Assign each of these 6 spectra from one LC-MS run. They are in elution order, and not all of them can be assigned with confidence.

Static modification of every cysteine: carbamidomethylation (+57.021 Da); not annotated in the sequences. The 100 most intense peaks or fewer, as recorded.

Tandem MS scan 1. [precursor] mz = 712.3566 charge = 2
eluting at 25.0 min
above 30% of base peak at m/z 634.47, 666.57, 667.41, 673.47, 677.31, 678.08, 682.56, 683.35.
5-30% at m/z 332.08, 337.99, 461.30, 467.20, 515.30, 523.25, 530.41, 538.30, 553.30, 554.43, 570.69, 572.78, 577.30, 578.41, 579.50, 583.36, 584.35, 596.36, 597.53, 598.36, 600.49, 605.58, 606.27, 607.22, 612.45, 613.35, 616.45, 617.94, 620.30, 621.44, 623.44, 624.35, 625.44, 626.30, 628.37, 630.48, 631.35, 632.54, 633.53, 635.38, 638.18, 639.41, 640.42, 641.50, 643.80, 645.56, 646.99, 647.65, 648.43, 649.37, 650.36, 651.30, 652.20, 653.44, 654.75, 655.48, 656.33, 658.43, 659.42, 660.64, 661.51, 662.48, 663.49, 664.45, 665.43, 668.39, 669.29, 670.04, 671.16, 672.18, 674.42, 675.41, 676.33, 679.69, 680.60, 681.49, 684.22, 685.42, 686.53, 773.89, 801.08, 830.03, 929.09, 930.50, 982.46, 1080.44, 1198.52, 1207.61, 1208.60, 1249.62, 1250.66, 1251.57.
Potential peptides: unidentified

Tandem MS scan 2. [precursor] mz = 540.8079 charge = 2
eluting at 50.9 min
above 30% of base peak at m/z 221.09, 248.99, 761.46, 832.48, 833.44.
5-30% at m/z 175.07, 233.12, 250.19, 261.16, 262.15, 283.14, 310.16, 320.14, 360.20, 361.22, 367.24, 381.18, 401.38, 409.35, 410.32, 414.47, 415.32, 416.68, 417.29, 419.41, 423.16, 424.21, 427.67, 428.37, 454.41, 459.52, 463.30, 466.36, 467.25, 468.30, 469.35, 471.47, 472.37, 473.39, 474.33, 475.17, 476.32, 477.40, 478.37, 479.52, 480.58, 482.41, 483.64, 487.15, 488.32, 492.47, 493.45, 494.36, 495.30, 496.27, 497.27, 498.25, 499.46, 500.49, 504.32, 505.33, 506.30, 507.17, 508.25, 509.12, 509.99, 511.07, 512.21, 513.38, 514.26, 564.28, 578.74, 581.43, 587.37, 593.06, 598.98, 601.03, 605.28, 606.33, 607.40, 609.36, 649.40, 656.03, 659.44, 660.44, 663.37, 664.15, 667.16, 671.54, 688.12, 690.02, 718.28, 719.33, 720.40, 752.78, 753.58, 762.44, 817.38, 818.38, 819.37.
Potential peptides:
1. TFAPQLLYK: 0.45
Peak labels: 221.09 [a2+] | 248.99 [b2+] | 310.16 [y2+] | 320.14 [b3+] | 417.29 [b4+] | 423.16 [y3+] | 761.46 [y6+] | 762.44 [y6+ 13C] | 832.48 [y7+] | 833.44 [y7+ 13C]

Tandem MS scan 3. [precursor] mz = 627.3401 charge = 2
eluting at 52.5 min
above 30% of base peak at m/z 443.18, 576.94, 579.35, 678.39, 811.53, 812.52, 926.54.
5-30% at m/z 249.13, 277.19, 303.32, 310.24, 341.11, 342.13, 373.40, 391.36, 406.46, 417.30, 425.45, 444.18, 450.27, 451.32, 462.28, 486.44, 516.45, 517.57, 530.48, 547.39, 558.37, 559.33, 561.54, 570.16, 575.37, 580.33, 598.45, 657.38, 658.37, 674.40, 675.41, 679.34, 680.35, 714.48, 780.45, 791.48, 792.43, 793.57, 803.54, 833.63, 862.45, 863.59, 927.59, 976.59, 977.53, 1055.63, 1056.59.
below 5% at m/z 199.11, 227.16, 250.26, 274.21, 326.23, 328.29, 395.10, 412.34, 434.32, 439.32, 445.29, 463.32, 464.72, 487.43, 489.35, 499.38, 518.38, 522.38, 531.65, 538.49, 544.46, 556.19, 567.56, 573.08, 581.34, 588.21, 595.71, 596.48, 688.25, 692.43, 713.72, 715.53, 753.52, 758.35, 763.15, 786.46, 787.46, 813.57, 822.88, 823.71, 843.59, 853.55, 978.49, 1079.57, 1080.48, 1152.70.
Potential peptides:
1. TPEDPVELVVR: 0.98
PTMs: none | Chemical formula: C55H92N14O19 | Calculated monoisotopic mass: 1252.6663 Da | Mass error: -0.5 ppm | Intensity explained: 37% | From protein: Uncharacterized protein (TCDM_08786, V5ARI9) | Taxon: Trypanosoma cruzi
Peak labels: 199.11 [b2+] | 274.21 [y2+] | 310.24 [b3-H2O+] | 328.29 [b3+] | 373.40 [y3+] | 406.46 [y7++] | 443.18 [b4+] | 444.18 [b4+ 13C] | 486.44 [y4+] | 487.43 [y4+ 13C] | 576.94 [y10++] | 714.48 [y6+] | 715.53 [y6+ 13C] | 811.53 [y7+] | 812.52 [y7+ 13C] | 926.54 [y8+] | 927.59 [y8+ 13C] | 1055.63 [y9+] | 1056.59 [y9+ 13C] | 1079.57 [b10+] | 1152.70 [y10+]

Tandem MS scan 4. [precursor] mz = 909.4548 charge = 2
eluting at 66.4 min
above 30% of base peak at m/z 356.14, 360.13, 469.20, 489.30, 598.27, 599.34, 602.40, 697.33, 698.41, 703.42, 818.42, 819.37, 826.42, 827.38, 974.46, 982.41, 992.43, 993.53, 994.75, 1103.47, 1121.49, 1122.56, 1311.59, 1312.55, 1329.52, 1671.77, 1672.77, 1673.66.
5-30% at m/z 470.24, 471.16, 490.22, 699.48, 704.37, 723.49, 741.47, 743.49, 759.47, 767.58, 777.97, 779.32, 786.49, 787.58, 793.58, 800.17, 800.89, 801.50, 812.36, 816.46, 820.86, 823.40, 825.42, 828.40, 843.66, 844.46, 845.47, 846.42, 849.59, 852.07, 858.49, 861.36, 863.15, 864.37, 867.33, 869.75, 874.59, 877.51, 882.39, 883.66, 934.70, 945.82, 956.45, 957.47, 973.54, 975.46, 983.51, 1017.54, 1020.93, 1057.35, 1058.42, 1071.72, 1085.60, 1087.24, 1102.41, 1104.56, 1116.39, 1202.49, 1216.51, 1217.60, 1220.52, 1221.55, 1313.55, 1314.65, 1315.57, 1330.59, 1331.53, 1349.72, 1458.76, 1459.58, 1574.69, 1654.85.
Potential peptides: no peptide assigned

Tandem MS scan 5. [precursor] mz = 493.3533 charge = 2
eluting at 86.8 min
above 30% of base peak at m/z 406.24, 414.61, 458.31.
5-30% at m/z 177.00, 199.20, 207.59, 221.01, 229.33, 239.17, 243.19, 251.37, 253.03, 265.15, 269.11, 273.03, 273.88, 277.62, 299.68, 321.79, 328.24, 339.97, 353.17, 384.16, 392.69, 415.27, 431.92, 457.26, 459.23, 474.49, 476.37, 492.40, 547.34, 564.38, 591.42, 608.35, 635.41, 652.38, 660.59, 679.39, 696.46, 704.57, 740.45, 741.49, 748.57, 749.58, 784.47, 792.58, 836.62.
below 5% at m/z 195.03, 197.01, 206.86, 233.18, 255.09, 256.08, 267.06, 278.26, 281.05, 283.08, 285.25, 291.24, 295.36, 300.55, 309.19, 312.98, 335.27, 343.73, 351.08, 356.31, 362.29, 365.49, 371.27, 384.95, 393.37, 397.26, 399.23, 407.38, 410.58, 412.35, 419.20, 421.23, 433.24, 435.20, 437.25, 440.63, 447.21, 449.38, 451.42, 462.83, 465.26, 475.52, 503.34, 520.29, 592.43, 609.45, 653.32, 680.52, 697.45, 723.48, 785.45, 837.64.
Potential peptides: no peptide assigned

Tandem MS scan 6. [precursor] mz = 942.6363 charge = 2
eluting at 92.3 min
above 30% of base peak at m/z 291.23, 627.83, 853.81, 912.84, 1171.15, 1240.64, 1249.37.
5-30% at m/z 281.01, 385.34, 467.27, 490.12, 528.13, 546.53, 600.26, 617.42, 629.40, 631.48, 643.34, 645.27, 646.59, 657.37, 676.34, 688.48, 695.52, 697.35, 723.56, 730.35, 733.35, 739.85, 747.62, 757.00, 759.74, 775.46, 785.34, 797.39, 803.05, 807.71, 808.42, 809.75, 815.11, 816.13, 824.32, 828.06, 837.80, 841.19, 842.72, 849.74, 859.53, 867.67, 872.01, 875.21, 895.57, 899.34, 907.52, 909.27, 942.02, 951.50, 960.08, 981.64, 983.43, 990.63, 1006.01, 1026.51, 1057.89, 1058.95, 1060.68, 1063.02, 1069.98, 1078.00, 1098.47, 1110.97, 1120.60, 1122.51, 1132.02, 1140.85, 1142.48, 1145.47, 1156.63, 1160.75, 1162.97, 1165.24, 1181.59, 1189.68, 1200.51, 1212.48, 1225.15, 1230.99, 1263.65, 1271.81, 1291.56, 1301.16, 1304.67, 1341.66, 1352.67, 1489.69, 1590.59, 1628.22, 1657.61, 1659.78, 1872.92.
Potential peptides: none found

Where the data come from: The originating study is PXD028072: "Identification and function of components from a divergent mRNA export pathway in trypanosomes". The sample is from Trypanosoma cruzi Dm28c. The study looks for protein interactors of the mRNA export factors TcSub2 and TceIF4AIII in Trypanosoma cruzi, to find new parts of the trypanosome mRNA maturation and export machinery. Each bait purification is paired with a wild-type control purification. Sample details: strain: Dm28c; genotype: wild type. The proteins were cleaved with trypsin. Acquisition was done on LTQ Orbitrap XL ETD. Fragment masses are of low resolution, good to about 0.5 m/z.